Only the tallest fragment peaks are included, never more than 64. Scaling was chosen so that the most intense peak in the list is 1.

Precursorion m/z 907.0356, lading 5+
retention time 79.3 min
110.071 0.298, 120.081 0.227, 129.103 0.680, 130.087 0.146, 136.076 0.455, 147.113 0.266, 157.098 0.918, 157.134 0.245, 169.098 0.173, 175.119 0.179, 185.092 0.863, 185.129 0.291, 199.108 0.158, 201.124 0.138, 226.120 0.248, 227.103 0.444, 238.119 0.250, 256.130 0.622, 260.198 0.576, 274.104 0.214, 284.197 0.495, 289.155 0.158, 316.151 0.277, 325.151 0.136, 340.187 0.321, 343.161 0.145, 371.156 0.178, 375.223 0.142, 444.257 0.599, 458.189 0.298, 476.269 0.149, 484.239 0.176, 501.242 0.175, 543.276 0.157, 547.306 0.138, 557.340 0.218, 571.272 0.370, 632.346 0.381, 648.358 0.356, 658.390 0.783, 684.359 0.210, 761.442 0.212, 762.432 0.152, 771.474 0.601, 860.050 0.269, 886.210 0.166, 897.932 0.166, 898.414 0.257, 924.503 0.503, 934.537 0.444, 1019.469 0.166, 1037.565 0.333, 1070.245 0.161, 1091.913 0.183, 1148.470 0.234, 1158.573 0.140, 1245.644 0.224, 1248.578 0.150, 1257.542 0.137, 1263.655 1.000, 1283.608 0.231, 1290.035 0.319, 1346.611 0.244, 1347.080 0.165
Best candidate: SPASDLLSFDSNKIESEEVYHGTMEEDKQPEIYLTATDLK with an M+1 precursor
Estimated probability: 0.90
PTMs: none; Chemical formula: C197H305N47O73S; Monoisotopic mass: 4529.1320 Da; Intensity explained: 49%; Backbone bonds with an ion: 15 of 39; From protein: Interphotoreceptor matrix proteoglycan 1 (IMPG1, Q17R60); Taxon: Homo sapiens; Order not shown by the fragments: S1-P2, S8-Q29, P30-I32
Annotated peaks:
110.071 0.298 (imm. H), 120.081 0.227 (imm. F), 129.103 0.680 (y1-H2O), 130.087 0.146 (y1-NH3), 136.076 0.455 (imm. Y), 147.113 0.266 (y1), 157.098 0.918 (a2), 157.134 0.245 (none), 169.098 0.173 (none), 175.119 0.179 (none), 185.092 0.863 (b2), 185.129 0.291 (none), 199.108 0.158 (none), 201.124 0.138 (none), 226.120 0.248 (none), 227.103 0.444 (none), 238.119 0.250 (b3-H2O), 256.130 0.622 (b3), 260.198 0.576 (y2), 274.104 0.214 (internal ASD), 284.197 0.495 (none), 289.155 0.158 (none), 316.151 0.277 (internal SDL), 325.151 0.136 (b4-H2O), 340.187 0.321 (internal PEI), 343.161 0.145 (b4), 371.156 0.178 (internal PASD), 375.223 0.142 (y3), 444.257 0.599 (none), 458.189 0.298 (b5), 476.269 0.149 (y4), 484.239 0.176 (internal PASDL), 501.242 0.175 (none), 543.276 0.157 (a6), 547.306 0.138 (y5), 557.340 0.218 (none), 571.272 0.370 (b6), 632.346 0.381 (y11++), 648.358 0.356 (y6), 658.390 0.783 (none), 684.359 0.210 (b7), 761.442 0.212 (y7), 762.432 0.152 (none), 771.474 0.601 (none), 860.050 0.269 (none), 886.210 0.166 (none), 897.932 0.166 (none), 898.414 0.257 (none), 924.503 0.503 (y8), 934.537 0.444 (none), 1019.469 0.166 (none), 1037.565 0.333 (none), 1070.245 0.161 (none), 1091.913 0.183 (none), 1148.470 0.234 (none), 1158.573 0.140 (none), 1245.644 0.224 (none), 1248.578 0.150 (none), 1257.542 0.137 (none), 1263.655 1.000 (none), 1283.608 0.231 (none), 1290.035 0.319 (none), 1346.611 0.244 (none), 1347.080 0.165 (none)

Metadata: Sample source (organism): Homo sapiens. Experimental condition: clinical group: histologically normal; time: adult; material: retina; extract: SDS-PAGE gel protein fractionation; method: gel fractionation, LTQ Orbitrap Elite; fraction: 05. Protein cleavage by trypsin. Fragmented by HCD.